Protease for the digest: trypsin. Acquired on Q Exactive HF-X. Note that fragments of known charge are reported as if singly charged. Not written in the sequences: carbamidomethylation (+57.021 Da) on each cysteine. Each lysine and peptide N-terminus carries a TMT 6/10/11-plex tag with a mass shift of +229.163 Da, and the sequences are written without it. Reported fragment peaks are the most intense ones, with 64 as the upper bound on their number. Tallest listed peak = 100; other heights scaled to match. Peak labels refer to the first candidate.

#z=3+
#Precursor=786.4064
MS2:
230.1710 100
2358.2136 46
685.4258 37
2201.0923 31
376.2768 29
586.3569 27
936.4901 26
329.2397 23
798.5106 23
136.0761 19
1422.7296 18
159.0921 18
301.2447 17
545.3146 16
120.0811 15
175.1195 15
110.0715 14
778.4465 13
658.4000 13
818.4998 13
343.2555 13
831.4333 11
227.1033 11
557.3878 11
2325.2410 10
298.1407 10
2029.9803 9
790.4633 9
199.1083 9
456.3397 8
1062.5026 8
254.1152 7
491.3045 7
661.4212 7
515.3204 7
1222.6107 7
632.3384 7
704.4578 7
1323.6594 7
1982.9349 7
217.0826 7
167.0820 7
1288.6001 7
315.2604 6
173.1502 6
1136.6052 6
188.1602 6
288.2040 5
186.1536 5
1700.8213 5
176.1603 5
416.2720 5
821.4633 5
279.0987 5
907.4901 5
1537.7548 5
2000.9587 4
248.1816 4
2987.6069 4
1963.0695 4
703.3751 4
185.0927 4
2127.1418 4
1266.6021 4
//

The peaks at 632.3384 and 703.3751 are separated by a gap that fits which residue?
The residue mass of alanine (A) is 71.0371, which matches the gap of 71.0367.

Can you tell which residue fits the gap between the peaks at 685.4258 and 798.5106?
The two peaks differ by 113.0848; this matches leucine or isoleucine (L/I), residue mass 113.0841.

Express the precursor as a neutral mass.
2356.197 Da; that is (m/z − 1.00728) times 3.

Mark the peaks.
175.1195: y1 +R, 632.3384: y5, 703.3751: y6 +A, 831.4333: y8 +GA, 1062.5026: y10 +AC, 1288.6001: y12 +PE, 329.2397: b1 +V, 515.3204: b2 +W, 586.3569: b3 +A, 685.4258: b4 +V, 798.5106: b5 +L, 301.2447: a1, 298.1407: PEA internal, 159.0921: imm W, 230.1710: intact tag

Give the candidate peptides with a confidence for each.
VWAVLPSSPEACGAASLQER
Estimated probability: 99%

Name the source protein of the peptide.
Iron-sulfur cluster assembly factor IBA57, mitochondrial (IBA57, Q5T440), residues 159 to 178.